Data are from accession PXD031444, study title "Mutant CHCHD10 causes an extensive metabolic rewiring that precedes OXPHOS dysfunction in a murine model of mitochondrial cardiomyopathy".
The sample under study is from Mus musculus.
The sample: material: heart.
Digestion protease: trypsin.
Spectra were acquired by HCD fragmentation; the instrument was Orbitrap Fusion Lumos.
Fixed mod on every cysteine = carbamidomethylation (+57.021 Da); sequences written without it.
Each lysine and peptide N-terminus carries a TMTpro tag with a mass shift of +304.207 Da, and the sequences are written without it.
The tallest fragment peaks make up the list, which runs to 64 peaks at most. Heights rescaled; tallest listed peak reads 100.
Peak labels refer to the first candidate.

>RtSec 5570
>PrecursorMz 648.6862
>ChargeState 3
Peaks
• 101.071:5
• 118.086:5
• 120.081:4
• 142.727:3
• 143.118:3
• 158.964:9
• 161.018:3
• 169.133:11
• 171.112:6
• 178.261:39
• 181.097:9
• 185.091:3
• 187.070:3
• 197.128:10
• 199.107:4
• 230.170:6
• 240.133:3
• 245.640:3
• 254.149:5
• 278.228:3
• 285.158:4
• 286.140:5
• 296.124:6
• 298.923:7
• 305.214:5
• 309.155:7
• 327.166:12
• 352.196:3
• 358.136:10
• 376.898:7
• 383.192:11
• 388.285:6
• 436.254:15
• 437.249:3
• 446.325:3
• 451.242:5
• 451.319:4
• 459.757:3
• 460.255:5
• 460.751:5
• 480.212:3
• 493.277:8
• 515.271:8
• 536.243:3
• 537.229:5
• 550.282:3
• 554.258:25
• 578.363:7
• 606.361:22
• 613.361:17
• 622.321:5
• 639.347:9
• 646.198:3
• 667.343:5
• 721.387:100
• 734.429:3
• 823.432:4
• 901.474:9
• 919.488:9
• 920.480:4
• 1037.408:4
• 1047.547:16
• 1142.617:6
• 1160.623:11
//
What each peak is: Q immonium 101.071, y_1 118.086, int. PVG 254.149, int. NGI 285.158, int. GLD 286.140, whole tag 305.214, int. PTQ-18 309.155, int. PTQ 327.166, int. GENG 358.136, int. GLDP 383.192, b_1 436.254, b_2 493.277, int. PVGENG 554.258, a_3 578.363, b_3 606.361, b_4 721.387, b_6-18 901.474, b_6 919.488, b_7 1047.547, b_8-18 1142.617, b_8 1160.623
Sequence: MGLDPTQLPVGENGIV - 99%
Modifications: only the fixed ones; From protein: Methylthioribulose-1-phosphate dehydratase (Apip, Q9WVQ5); Taxon: Mus musculus